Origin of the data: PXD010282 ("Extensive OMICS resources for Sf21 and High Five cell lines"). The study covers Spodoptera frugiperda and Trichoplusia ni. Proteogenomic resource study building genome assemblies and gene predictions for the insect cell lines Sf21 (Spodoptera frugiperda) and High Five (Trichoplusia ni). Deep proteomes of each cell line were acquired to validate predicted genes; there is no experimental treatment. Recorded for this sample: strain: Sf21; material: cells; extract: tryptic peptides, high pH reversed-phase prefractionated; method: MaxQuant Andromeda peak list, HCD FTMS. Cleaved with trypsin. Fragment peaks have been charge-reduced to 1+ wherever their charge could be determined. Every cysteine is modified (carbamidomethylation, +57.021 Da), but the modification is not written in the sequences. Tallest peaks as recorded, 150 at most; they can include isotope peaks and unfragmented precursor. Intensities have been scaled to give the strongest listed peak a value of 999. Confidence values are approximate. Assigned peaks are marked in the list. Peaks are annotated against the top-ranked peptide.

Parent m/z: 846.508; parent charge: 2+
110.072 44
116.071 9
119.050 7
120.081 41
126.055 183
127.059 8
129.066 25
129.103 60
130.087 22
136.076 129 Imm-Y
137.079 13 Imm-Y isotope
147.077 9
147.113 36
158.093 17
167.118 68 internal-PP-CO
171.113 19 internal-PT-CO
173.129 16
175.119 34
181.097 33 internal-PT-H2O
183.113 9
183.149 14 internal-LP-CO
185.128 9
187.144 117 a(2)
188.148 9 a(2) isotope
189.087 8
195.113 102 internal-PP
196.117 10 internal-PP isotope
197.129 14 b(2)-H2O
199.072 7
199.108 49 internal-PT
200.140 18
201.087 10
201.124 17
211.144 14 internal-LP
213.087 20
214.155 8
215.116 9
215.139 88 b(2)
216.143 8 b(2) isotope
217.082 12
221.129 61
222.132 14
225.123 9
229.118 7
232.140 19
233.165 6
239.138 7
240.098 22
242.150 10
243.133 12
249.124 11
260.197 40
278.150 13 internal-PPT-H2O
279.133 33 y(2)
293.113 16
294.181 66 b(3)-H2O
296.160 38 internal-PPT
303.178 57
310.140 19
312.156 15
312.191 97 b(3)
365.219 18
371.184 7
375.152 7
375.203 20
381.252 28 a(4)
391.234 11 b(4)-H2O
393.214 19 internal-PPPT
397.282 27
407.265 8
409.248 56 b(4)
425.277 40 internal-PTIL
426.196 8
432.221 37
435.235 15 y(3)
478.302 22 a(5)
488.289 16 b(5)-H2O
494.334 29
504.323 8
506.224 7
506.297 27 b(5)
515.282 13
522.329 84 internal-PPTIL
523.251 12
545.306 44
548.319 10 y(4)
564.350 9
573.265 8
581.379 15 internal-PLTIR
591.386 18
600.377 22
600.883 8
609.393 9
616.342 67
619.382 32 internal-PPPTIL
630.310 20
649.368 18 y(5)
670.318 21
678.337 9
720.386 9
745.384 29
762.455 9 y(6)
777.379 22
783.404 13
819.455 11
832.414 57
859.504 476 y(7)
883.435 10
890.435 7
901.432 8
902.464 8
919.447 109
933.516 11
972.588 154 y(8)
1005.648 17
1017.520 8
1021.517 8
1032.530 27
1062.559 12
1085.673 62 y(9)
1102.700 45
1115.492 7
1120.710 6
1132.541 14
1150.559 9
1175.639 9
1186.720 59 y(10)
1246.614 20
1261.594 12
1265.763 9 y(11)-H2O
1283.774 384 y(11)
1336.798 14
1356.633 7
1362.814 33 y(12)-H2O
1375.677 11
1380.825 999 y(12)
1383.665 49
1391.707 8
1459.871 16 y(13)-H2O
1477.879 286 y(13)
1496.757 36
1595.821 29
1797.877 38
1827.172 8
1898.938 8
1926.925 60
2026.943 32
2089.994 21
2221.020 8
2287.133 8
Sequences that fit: {"TLPPPTILPLTIRPY": "confident"}
Molecular formula: C82H134N18O20 | Calculated monoisotopic mass: 1691.0022 Da | Share of listed intensity explained: 63% | Backbone bonds with an ion: 12 of 14 | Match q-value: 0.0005 | Order not shown by the fragments: T1-L2, P14-Y15